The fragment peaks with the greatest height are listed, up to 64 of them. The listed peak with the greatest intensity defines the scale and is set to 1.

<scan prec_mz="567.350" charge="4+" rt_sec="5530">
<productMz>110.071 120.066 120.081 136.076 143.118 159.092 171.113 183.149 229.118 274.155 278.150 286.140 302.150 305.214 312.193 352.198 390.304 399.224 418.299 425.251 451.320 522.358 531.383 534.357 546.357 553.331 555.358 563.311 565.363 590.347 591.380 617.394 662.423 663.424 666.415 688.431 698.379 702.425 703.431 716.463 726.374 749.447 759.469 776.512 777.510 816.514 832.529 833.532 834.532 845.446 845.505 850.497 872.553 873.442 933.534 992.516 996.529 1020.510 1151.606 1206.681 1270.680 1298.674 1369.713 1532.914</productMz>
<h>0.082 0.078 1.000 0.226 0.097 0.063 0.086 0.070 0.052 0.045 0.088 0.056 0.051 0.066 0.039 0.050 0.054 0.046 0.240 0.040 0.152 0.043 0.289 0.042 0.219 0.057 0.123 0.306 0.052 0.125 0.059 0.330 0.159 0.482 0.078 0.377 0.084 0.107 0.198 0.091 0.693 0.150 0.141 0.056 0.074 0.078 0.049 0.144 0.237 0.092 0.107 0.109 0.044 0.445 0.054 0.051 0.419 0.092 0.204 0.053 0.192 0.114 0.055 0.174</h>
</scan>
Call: [+304.2071]-LQAVEVVITHLAPGT[-18.0106]K[+304.2071], probability 90%
Elemental formula: C92[13C]14H178N22[15N]4O27; Monoisotopic mass: 2265.3706 Da; Share of listed intensity explained: 23%; Bond coverage: 11 of 15; Organism: Rattus norvegicus; Measured neutral mass: 2265.371 Da
Fragment annotation: immonium H 110.071, whole tag 305.214, ITH internal 352.198, a1 390.304, AVEV internal 399.224, b1 418.299, y1 451.320, y2 534.357, b2 546.357, y3 591.380, b3 617.394, y4 688.431, b4 716.463, y5 759.469, b5 845.505, y6 872.553, y12-H2O 1532.914

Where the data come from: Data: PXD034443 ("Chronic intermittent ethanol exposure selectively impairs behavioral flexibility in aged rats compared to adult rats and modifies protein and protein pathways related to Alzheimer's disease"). The sample comes from Rattus norvegicus. Sample conditions: material: hippocampus; time: young adult (8 weeks old at start); tmt mix: ethanol gavage and water gavage rats; fraction: 22. The proteins were cleaved with trypsin. Measurements were performed with Q Exactive HF as the instrument.